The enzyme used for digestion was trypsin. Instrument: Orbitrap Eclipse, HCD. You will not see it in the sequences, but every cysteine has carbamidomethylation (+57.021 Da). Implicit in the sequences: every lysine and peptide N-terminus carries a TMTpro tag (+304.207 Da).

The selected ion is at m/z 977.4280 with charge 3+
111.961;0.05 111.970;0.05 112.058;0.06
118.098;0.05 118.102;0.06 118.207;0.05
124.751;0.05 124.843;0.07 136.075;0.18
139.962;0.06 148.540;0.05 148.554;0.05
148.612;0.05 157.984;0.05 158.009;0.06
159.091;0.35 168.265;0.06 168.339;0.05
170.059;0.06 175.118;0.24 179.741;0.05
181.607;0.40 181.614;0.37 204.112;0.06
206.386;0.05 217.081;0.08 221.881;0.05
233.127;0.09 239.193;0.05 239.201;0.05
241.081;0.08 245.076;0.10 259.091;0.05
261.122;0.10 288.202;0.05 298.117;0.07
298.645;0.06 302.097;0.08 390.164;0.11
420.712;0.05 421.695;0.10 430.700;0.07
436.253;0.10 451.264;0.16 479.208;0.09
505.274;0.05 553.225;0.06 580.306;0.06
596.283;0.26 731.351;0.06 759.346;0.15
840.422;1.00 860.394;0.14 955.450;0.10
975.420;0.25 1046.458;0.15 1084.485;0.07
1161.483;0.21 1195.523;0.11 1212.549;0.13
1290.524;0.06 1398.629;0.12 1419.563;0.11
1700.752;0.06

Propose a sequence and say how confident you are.
MCYTDADEELWQEDPYEYIR
Estimated probability: 99%
Competing matches: none

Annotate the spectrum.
{"imm. Y": 136.08, "imm. W": 159.09, "y1": 175.12, "internal TD": 217.08, "internal PY-CO": 233.13, "internal EE-H2O": 241.08, "internal DE": 245.08, "internal EE": 259.09, "internal PY": 261.12, "y2": 288.20, "internal DAD": 302.10, "internal PYE": 390.16, "y6++": 420.71, "b1": 436.25, "y3": 451.26, "internal PYEY": 553.23, "y4": 580.31, "b2": 596.28, "a3": 731.35, "b3": 759.35, "y6": 840.42, "b4": 860.39, "y7": 955.45, "b5": 975.42, "b6": 1046.46, "y8": 1084.49, "b7": 1161.48, "y9-NH3": 1195.52, "y9": 1212.55, "b8": 1290.52, "y10": 1398.63, "b9": 1419.56}